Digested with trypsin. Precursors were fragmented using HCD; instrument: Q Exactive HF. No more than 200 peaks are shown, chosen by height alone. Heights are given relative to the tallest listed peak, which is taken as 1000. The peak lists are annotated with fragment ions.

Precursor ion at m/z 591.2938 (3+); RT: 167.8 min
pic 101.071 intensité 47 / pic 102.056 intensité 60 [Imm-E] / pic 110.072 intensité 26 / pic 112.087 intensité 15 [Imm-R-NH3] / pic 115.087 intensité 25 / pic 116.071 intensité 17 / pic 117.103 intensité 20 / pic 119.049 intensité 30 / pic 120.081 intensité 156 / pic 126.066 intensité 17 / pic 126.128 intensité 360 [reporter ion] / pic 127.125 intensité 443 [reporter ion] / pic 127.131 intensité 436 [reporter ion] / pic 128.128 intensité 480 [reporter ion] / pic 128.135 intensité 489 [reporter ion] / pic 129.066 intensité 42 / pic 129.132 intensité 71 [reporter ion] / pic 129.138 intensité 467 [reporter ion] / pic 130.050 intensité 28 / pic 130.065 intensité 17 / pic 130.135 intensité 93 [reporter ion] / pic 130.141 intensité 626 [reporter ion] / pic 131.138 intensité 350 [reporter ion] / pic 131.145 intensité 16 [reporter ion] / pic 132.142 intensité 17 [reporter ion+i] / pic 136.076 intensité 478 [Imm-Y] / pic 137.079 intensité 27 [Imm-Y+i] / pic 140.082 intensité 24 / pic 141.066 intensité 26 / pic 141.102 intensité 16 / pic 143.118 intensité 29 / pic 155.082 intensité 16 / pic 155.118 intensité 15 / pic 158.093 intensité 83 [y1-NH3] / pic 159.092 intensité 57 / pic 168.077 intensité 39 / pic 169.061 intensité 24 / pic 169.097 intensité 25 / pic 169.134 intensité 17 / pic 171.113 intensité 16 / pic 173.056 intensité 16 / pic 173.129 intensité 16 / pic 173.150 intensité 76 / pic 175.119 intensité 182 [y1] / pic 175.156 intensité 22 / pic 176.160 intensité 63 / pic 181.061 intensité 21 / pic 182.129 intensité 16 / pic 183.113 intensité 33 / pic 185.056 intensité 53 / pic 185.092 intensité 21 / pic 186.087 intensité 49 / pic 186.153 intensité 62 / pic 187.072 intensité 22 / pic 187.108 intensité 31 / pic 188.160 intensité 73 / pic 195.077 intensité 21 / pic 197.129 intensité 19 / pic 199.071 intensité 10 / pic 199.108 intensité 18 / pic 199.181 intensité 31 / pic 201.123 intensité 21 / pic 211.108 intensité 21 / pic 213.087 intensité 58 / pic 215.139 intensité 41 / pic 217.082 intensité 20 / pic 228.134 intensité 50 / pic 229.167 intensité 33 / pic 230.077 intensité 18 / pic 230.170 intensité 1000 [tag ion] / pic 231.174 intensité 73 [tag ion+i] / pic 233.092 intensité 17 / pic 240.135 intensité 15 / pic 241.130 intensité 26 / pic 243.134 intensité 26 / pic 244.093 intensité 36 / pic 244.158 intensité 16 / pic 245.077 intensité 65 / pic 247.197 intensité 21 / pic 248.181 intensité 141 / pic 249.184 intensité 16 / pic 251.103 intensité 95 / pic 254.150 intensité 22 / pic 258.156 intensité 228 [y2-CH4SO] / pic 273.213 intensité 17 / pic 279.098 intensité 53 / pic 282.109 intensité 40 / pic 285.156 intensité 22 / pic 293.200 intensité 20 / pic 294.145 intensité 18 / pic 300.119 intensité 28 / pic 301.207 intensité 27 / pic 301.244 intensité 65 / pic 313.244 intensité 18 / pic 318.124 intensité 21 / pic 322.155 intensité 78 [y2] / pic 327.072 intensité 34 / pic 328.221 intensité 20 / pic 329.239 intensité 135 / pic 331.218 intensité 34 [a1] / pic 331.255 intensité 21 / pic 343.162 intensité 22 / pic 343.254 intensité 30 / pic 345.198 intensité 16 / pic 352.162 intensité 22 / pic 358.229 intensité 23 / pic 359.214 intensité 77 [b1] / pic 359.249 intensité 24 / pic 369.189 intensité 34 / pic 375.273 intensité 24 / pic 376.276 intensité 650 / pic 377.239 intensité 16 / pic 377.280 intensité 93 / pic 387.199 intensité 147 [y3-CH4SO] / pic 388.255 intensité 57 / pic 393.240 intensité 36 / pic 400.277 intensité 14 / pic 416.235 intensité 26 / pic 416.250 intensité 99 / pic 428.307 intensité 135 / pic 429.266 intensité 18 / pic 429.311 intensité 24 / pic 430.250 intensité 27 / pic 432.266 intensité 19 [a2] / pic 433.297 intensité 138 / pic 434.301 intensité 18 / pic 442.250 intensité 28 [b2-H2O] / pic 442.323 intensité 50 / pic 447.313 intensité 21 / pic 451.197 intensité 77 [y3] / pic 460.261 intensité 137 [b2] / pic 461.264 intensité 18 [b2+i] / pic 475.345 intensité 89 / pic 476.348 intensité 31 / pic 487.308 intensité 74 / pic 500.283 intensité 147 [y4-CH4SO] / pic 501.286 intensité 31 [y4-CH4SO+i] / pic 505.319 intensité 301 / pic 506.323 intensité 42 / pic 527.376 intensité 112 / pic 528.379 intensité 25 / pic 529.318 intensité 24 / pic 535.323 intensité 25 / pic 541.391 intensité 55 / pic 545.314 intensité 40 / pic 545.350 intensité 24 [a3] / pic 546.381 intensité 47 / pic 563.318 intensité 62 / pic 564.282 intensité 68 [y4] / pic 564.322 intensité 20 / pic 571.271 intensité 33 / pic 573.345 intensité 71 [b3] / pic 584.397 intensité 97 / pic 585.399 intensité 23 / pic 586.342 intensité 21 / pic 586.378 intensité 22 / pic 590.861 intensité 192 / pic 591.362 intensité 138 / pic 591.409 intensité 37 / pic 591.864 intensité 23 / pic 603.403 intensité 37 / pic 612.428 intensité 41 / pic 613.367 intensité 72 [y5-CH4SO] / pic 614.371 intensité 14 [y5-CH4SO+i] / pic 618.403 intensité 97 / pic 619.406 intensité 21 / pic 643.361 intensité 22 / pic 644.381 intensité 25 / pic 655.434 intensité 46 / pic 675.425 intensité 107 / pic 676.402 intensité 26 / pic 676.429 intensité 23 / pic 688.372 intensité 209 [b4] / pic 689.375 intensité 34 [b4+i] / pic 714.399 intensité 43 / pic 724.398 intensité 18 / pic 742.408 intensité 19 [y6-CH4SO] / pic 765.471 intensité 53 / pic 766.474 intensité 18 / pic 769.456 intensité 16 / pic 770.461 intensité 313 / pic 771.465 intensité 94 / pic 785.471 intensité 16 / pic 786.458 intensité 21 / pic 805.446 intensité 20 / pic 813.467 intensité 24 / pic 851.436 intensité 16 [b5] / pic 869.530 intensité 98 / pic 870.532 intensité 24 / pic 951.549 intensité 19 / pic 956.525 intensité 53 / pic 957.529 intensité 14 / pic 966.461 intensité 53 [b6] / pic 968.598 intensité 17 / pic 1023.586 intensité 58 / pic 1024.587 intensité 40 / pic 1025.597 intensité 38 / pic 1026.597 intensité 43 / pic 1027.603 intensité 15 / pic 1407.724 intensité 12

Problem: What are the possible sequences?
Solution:
1. (tmt)-ETIDYDELLEM(ox)R, 99%

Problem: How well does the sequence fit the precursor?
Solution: Theory gives m/z 591.2922; the error is then +2.6 ppm.

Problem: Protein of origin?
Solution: ATP-dependent metalloprotease FtsH (EMIHUDRAFT_427625, R1BZN1), residues 641 to 652.